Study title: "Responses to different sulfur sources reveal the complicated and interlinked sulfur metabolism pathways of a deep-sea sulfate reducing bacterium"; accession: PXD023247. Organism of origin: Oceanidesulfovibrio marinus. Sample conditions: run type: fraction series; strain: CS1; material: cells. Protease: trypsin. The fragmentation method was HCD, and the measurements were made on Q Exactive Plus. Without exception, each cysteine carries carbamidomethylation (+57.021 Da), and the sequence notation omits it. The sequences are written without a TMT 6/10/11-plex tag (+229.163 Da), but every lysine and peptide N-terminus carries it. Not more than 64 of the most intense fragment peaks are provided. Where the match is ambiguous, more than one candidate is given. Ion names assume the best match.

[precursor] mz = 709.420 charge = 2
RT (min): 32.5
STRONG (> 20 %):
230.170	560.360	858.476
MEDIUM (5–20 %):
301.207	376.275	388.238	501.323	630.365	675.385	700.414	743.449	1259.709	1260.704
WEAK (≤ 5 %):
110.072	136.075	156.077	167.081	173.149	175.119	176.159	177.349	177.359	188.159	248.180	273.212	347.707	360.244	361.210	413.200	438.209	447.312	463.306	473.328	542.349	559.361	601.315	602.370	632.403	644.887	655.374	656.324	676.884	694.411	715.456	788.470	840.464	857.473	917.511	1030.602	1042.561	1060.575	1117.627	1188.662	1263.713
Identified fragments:
376.275	y1 +K
463.306	y2 +S
560.360	y3 +P
675.385	y4 +D
788.470	y5 +L
917.511	y6 +E
1030.602	y7 +L
1117.627	y8 +S
301.207	b1 +A
388.238	b2 +S
501.323	b3 +L
630.365	b4 +E
743.449	b5 +L
858.476	b6 +D
1042.561	b8 +PS
542.349	y3-H2O
840.464	b6-H2O
273.212	a1
360.244	a2
473.328	a3
602.370	a4
715.456	a5
700.414	prec-H2O^2
413.200	int(LDPS)
230.170	whole tag
Candidates: {"ASLELDPSK": "confident, 99%"}
Modified residues: only the fixed ones
Protein: Tetratricopeptide repeat protein (DQK91_17545, A0A6P1ZC57)
Position in protein: 87-95
Protein's organism: Oceanidesulfovibrio marinus
Observed mass: 1416.825 Da